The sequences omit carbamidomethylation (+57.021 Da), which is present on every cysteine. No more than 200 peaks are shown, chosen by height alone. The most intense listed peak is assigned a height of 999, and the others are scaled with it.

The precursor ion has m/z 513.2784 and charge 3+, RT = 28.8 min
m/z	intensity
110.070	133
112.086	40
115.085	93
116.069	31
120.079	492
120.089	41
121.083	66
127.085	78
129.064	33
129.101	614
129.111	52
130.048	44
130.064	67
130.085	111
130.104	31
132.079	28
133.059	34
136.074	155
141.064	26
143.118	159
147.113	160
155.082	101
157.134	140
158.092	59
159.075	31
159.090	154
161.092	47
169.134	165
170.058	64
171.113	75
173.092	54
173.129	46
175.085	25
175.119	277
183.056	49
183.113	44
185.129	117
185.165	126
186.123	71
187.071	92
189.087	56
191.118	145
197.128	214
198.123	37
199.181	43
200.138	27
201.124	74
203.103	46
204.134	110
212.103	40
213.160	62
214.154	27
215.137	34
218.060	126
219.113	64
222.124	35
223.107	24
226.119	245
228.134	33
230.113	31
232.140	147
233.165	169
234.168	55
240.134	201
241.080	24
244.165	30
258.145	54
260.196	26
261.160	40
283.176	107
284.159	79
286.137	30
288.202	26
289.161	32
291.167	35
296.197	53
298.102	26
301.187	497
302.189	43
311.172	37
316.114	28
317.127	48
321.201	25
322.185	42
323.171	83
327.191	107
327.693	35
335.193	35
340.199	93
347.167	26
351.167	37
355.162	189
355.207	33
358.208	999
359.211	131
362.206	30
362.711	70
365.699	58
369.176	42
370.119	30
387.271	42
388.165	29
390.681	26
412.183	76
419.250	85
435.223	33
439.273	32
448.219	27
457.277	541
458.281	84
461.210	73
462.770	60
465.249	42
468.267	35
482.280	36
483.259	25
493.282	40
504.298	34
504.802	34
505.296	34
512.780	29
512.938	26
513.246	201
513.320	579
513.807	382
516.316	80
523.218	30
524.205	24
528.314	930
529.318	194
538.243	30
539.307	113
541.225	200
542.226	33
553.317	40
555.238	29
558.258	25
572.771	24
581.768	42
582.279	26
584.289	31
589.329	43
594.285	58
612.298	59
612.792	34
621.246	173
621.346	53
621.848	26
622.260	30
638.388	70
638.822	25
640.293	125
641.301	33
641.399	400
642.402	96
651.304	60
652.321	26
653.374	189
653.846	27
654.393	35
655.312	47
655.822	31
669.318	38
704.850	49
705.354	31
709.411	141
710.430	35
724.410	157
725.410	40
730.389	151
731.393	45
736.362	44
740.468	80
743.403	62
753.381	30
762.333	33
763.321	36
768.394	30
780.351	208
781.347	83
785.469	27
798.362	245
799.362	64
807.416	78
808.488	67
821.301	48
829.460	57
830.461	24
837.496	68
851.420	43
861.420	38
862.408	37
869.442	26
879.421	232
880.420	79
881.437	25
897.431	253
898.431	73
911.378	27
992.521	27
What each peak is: y(1)-H2O = 129.101, y(1)-NH3 = 130.085, y(1) = 147.113, y(2)-H2O = 186.123, y(2) = 204.134, internal GPG = 212.103, internal AVG = 228.134, b(2)-H2O = 240.134, b(2) = 258.145, y(3)-H2O = 283.176, y(3)-NH3 = 284.159, internal EGE-H2O = 298.102, y(3) = 301.187, y(3) iso1 = 302.189, internal VGPG = 311.172, internal EGE = 316.114, y(7)++ = 321.201, y(4)-H2O = 340.199, internal PQE = 355.162, y(4) = 358.208, y(4) iso1 = 359.211, b(7)-H2O++ = 390.681, internal PQEG = 412.183, y(5) = 457.277, y(5) iso1 = 458.281, b(4)-H2O = 465.249, b(4) = 483.259, y(6) = 528.314, y(6) iso1 = 529.318, internal PQEGE = 541.225, internal PQEGE iso1 = 542.226, b(5)-H2O = 594.285, b(5) = 612.298, internal PQEGEV = 640.293, internal PQEGEV iso1 = 641.301, y(7) = 641.399, y(7) iso1 = 642.402, b(6)-H2O = 651.304, b(6) = 669.318, y(8) = 740.468, b(7)-H2O = 780.351, b(7)-H2O iso1 = 781.347, b(7) = 798.362, b(7) iso1 = 799.362, a(8) = 869.442, b(8)-H2O = 879.421, b(8)-H2O iso1 = 880.420, b(8) = 897.431, b(8) iso1 = 898.431
Assignment: EKPQEGEVIAVGPGK
Confidence: 0.99
Runners-up: none close
Mods: none
Precursor error: -0.9 ppm
Protein match: Co-chaperonin GroES (groES, Q2RL14)
Position in protein: 32-46
Organism: Moorella thermoacetica
Neutral mass: 1536.813 Da
Order not fixed by the main ion series: E1-K2, P3-Q4

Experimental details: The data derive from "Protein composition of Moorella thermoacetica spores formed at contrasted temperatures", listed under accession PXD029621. The origin of the sample is Moorella thermoacetica ATCC 39073. The study asks how sporulation temperature affects the structure and protein composition of Moorella thermoacetica spores. Spores were produced at the optimal (55 °C) or low-limit (45 °C) temperature, and total spore protein extracts were compared by label-free shotgun proteomics on three biological replicates per temperature. Sample details: strain: ATCC 39073; material: spores; treatment: sporulation at 55 °C; medium: meat liver agar; extract: total spore protein extract. Digestion was done with trypsin. Acquisition: HCD on Exactive Plus.